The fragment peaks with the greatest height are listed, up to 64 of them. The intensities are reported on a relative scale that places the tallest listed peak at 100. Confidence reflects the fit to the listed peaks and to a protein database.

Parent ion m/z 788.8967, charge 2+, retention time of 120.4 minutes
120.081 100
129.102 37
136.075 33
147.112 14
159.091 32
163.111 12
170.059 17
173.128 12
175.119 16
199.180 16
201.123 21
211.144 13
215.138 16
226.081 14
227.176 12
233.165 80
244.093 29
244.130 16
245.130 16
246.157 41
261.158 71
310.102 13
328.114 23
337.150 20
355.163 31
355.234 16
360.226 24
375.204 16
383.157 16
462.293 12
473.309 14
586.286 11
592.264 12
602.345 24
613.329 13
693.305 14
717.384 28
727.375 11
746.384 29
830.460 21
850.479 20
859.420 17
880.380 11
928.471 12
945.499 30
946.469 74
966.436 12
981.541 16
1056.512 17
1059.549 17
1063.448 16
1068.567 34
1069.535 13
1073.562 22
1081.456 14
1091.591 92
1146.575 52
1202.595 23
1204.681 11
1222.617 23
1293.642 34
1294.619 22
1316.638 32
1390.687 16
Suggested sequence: FLNEQDLDELVNK [99%]
PTMs: none
Molecular formula: C69H109N17O25
Calculated mass: 1575.7781 Da
Cleavages seen: 11 of 12
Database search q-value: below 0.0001
Precursor neutral mass: 1575.779 Da
Residues whose order the peaks leave open: F1-L2
Peak assignments: 120.081 -> Imm-F, 129.102 -> y1-H2O, 147.112 -> y1, 233.165 -> a2, 244.130 -> y2-NH3, 261.158 -> b2, 360.226 -> y3, 375.204 -> b3, 473.309 -> y4, 602.345 -> y5, 717.384 -> y6, 830.460 -> y7, 928.471 -> y8-NH3, 945.499 -> y8, 1056.512 -> y9-NH3, 1073.562 -> y9, 1202.595 -> y10, 1316.638 -> b11

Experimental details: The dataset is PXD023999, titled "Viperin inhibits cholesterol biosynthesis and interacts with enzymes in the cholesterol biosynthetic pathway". The sample was taken from Homo sapiens. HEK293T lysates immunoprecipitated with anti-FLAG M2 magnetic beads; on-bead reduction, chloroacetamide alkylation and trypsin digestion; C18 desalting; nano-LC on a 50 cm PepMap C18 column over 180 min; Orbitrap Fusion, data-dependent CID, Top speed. Experimental condition: strain: HEK293T; material: cells; genotype: 3x-FLAG-viperin overexpression; treatment: anti-FLAG pull-down; extract: anti-FLAG immunoprecipitation. Digestion of the proteins employed trypsin. The instrument was Orbitrap Fusion, and the fragmentation method was HCD.